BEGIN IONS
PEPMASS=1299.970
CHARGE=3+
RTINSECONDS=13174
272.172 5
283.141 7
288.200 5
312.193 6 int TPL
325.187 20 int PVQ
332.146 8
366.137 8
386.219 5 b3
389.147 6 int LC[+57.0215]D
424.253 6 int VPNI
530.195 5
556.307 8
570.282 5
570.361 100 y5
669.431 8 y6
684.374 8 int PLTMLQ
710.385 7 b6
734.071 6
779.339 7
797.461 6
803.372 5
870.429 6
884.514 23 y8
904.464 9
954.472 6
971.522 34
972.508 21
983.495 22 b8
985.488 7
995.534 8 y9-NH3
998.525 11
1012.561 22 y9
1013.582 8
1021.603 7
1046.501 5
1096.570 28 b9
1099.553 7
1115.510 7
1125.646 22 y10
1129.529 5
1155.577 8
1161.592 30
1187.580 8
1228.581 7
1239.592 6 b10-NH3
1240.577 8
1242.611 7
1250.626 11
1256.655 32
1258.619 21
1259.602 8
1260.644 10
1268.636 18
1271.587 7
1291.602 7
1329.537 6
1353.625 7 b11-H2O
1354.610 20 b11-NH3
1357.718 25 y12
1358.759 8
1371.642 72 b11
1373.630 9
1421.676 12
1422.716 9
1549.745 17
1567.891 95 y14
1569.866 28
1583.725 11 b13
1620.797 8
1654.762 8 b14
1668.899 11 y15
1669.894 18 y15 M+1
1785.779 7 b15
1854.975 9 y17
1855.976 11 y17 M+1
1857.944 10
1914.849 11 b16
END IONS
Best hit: QTRPVQSWLC[+57.0215]DPDAMEQGETPLTMLQSQVPNIVK isolated at M+1
Certainty: very likely
Mods: carbamidomethylation on C10
Bonds covered: 18 of 33
From protein: Cullin-associated NEDD8-dissociated protein 1 (CAND1, Q86VP6)
Location: 404-437
Organism: Homo sapiens

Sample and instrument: Derived from Homo sapiens. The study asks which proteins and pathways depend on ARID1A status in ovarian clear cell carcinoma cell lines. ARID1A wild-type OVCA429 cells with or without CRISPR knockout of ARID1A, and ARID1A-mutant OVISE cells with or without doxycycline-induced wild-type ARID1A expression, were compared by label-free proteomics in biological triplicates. The sample: strain: OVISE; material: cultured cells; genotype: ARID1A mutant with tet-inducible wild-type ARID1A; treatment: doxycycline (ARID1A induction); dose: 1 µg/ml; time: 96 h; medium: RPMI 1640 with 10% fetal calf serum. For digestion, trypsin was used. The fragments were produced by HCD.